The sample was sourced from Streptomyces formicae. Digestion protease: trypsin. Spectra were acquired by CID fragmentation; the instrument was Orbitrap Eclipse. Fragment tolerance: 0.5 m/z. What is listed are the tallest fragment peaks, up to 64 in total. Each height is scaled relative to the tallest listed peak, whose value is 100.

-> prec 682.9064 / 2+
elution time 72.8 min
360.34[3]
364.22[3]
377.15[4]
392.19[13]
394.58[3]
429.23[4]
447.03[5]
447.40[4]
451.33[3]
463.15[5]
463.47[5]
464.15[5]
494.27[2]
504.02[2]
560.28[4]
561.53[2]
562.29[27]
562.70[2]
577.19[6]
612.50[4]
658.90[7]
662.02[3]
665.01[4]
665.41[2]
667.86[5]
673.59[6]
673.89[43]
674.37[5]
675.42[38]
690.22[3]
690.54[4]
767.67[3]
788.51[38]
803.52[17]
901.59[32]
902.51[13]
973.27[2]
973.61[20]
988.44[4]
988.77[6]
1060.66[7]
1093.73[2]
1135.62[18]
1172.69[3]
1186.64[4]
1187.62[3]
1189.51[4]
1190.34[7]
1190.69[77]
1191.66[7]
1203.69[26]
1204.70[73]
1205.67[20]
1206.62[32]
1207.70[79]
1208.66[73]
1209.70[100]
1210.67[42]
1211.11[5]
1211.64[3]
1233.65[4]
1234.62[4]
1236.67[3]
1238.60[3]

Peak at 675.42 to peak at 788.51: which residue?
A residue mass of 113.08, that of leucine or isoleucine (L/I), matches the observed gap of 113.09.

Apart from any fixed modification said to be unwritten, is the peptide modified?
Yep: a TMTpro tag on the N-terminus.

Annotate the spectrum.
377.15 [y3]; 464.15 [y4]; 577.19 [y5]; 803.52 [y7]; 902.51 [y8]; 973.61 [y9]; 392.19 [b1]; 562.29 [b3]; 675.42 [b4]; 788.51 [b5]; 901.59 [b6]; 988.77 [b7]; 1190.69 [b9]; 560.28 [y5-17]; 1172.69 [b9-18]; 364.22 [a1]; 673.89 [p-18(2+)]; 1191.66 [b9 iso1]

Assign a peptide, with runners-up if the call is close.
[+304.2071]-SAVLLLSSDR (high, 99%)